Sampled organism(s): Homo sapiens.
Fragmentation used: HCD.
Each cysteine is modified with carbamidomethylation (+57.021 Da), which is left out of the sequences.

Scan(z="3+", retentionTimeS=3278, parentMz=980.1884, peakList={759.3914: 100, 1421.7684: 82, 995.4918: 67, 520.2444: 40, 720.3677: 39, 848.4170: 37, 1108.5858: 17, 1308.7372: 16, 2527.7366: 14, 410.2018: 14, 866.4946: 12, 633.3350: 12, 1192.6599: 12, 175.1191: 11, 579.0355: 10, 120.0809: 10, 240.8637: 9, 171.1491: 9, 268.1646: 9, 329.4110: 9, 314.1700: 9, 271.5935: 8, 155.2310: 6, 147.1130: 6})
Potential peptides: {"LQMHSLRLLSQNPPSQIFQSLSGNSR": 0.90}
Intensity explained: 77%
Bonds covered: 8 of 25
Organism: Homo sapiens
Observed mass: 2937.543 Da
Stretches of unproven order: L1-N12, P13-Q16, S22-S25
Annotated peaks:
- 175.1191: y1
- 520.2444: y5
- 633.3350: y6
- 720.3677: y7
- 848.4170: y8
- 995.4918: y9
- 1108.5858: y10
- 759.3914: y14++
- 1421.7684: b12
- 410.2018: int. PPSQ
- 120.0809: immonium F